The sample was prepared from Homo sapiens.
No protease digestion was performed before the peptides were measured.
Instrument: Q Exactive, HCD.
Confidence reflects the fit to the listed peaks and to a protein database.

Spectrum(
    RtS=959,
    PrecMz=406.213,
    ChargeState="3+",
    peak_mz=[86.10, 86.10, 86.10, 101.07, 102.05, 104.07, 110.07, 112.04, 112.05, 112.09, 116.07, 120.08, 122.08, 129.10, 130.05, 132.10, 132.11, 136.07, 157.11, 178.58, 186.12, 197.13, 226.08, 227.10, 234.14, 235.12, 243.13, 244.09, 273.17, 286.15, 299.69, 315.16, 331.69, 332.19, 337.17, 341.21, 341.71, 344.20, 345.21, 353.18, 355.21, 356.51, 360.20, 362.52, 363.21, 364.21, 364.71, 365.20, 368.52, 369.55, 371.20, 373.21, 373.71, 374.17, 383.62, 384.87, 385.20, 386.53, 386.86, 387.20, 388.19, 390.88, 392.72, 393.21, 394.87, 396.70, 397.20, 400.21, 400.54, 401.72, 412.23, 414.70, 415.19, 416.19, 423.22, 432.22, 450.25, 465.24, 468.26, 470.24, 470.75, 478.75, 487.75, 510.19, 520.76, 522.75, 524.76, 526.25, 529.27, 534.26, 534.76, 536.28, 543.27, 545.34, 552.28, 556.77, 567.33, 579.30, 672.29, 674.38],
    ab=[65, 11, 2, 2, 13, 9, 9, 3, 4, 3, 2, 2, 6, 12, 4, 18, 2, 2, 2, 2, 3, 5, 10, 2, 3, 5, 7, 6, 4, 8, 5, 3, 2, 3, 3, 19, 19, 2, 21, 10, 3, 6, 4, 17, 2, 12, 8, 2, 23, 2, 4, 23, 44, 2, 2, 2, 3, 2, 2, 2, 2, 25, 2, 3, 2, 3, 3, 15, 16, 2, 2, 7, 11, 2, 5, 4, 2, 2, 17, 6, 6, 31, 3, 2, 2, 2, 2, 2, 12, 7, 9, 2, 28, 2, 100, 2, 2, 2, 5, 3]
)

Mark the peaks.
132.10 (y1 +L) | 545.34 (y4 +RKE) | 273.17 (y4^2) | 674.38 (y5 +E) | 401.72 (y6^2 +Q) | 286.15 (b2 +RE) | 415.19 (b3 +E) | 672.29 (b5 +QE) | 414.70 (b6^2 +R) | 478.75 (b7^2 +K) | 543.27 (b8^2 +E) | 243.13 (y2-H2O) | 392.72 (y6-H2O^2) | 393.21 (y6-NH3^2) | 470.24 (b7-NH3^2) | 534.26 (b8-H2O^2) | 534.76 (b8-NH3^2) | 387.20 (a3) | 400.21 (precursor-H2O^3) | 400.54 (precursor-NH3^3) | 86.10 (imm. L/I) | 101.07 (imm. Q) | 102.05 (imm. E) | 112.09 (imm. R-NH3)

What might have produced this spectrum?
REEQERKEL - confident

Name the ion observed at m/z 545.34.
The peak at m/z 545.34 belongs to y4, i.e. the last 4 residues (RKEL), charge 1+.

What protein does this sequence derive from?
Transcription initiation factor TFIID subunit 1 (TAF1, P21675), residues 1142 to 1150.

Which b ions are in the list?
b2, b3, b5, b6, b7 and b8.

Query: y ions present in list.
y1, y4, y5 and y6.